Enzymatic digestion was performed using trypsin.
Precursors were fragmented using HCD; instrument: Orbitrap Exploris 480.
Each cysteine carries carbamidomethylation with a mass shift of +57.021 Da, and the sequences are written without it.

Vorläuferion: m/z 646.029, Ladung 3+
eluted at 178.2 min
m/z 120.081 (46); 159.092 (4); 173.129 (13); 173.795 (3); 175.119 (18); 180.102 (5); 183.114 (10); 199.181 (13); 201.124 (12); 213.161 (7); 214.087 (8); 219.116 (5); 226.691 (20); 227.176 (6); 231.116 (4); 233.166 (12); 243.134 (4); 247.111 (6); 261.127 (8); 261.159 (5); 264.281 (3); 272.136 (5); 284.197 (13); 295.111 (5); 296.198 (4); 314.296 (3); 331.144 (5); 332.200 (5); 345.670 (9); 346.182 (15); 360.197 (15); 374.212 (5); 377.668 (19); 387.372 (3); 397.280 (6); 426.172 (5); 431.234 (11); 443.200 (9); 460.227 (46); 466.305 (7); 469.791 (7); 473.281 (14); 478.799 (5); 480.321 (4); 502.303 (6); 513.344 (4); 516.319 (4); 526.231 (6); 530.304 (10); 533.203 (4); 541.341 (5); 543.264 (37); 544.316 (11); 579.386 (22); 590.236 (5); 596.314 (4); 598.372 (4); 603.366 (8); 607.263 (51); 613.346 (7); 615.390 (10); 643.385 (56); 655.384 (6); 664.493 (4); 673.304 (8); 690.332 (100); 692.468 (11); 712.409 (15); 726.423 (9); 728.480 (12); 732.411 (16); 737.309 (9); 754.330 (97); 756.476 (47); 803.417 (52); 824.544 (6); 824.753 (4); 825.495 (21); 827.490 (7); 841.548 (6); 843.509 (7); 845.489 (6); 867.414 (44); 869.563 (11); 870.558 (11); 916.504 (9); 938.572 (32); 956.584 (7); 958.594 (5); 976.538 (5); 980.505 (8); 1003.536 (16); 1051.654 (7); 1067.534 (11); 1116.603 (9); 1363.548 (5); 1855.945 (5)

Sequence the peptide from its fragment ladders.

In neutral form, the 3+ precursor at m/z 646.029 has a mass of 1935.065 Da.

y series, C-terminal end first, starting from the mass of water plus a proton (19.018):
y1 175.119: +156.101 = R
y3 346.182: +171.063 = possibly G + N
y4 460.227: +114.045 = N
y5 607.263: +147.036 = M(+15.99)
y6 754.330: +147.067 = F
y7 867.414: +113.084 = L/I
y8 980.505: +113.091 = L/I
y9 1067.534: +87.029 = S
From: last y ion; to: whole peptide (MH+); difference: 868.54 = a gap that this step does not resolve

The b ions, taken from the N-terminus, build up from a proton (1.007):
b 284.197: +283.190 = a gap that this step does not resolve
b 397.280: +113.083 = L/I
b 544.316: +147.036 = M(+15.99)
b 643.385: +99.069 = V
b 756.476: +113.091 = L/I
b 869.563: +113.087 = L/I
b 956.584: +87.021 = S

These singly charged ions give only part of the sequence: (283.190 Da)LM(+15.99)VLLSLLFM(+15.99)N(171.063 Da)R. I and L are not distinguished.

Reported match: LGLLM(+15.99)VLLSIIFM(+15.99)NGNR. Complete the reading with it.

LGL accounts for the 283.190 gap (calc. 283.190).
GN accounts for the 171.063 gap (calc. 171.064).
Peptide mass: 1935.069 Da (calculated).

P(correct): 0.99
Assigned peaks: 175.119 = y(1), 346.182 = y(3), 460.227 = y(4), 607.263 = y(5), 754.330 = y(6), 377.668 = y(6)++, 867.414 = y(7), 980.505 = y(8), 1067.534 = y(9), 284.197 = b(3), 397.280 = b(4), 544.316 = b(5), 643.385 = b(6), 756.476 = b(7), 869.563 = b(8), 956.584 = b(9), 272.136 = y(2)-NH3, 443.200 = y(4)-NH3, 543.264 = y(5)-CH4SO, 590.236 = y(5)-NH3, 690.332 = y(6)-CH4SO, 737.309 = y(6)-NH3, 345.670 = y(6)-CH4SO++, 803.417 = y(7)-CH4SO, 916.504 = y(8)-CH4SO, 1003.536 = y(9)-CH4SO, 480.321 = b(5)-CH4SO, 579.386 = b(6)-CH4SO, 692.468 = b(7)-CH4SO, 938.572 = b(9)-H2O, 1051.654 = b(10)-H2O, 516.319 = a(5), 615.390 = a(6), 728.480 = a(7), 173.129 = internal LS-CO, 183.114 = internal LS-H2O, 199.181 = internal LL-CO, 201.124 = internal LS, 213.161 = internal VL, 219.116 = internal M(+15.99)V-CO, 227.176 = internal LL, 233.166 = internal IF-CO, 247.111 = internal M(+15.99)V, 261.127 = internal LM(+15.99), 261.159 = internal IF, 295.111 = internal FM(+15.99), 360.197 = internal LM(+15.99)V, 374.212 = internal LLM(+15.99), 431.234 = internal GLLM(+15.99), 473.281 = internal LLM(+15.99)V, 120.081 = imm(F)